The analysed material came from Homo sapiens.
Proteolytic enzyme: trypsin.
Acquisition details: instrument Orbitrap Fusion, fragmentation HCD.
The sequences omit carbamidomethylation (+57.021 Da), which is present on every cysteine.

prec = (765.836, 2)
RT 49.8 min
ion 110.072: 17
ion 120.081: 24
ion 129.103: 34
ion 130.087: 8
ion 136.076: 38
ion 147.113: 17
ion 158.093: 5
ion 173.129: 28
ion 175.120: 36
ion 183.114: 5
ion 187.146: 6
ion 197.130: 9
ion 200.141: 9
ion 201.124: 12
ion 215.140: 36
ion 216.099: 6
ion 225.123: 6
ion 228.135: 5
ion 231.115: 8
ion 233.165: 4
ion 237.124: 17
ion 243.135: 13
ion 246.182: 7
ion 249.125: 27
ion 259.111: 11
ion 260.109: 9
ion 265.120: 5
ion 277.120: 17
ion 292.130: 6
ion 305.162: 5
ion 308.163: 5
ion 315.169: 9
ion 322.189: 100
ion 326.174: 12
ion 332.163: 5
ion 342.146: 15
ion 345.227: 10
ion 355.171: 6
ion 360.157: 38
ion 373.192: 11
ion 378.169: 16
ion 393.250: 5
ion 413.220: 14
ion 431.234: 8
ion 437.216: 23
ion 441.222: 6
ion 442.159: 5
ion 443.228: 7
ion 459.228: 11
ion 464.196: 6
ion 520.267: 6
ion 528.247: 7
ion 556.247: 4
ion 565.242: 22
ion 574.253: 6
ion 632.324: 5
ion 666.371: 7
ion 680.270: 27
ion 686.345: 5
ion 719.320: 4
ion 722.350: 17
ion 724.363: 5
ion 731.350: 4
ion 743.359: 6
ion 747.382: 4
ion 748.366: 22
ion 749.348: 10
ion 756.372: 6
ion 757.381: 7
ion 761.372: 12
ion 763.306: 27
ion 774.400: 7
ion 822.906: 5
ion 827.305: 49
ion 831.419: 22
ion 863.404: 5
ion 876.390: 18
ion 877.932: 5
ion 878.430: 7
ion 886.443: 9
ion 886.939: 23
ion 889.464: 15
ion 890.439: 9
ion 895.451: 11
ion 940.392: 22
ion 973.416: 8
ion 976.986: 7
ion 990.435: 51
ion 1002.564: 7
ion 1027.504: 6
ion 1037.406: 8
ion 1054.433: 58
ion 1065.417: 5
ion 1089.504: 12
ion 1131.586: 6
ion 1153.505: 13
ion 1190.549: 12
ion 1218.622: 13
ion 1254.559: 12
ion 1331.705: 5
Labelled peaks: y1 +R = 175.120; y3 +CE = 464.196; y4 +T = 565.242; y5 +D = 680.270; y6 +M(ox) = 827.305; y7 +I = 940.392; y8 +N = 1054.433; y9 +V = 1153.505; y10 +T = 1254.559; b2 +EF = 277.120; b3 +T = 378.169; y1-NH3 = 158.093; y6-CH4SO = 763.306; y7-CH4SO = 876.390; y8-CH4SO = 990.435; y8-NH3 = 1037.406; y9-CH4SO = 1089.504; y10-CH4SO = 1190.549; b2-H2O = 259.111; b3-H2O = 360.157; b4-H2O = 459.228; b5-NH3 = 574.253; a2 = 249.125; internal TVN = 315.169; immonium F = 120.081
Top hit: EFTVNIM(ox)DTCER - 99%
Modifications: oxidation on M7
Intensity explained: 39%
Bond coverage: 9 of 11
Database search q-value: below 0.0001
From protein: DnaJ homolog subfamily A member 3, mitochondrial (DNAJA3, Q96EY1)
Position in protein: 227-238
Neutral mass: 1529.657 Da
Residues the ladder does not order: E1-F2, C10-E11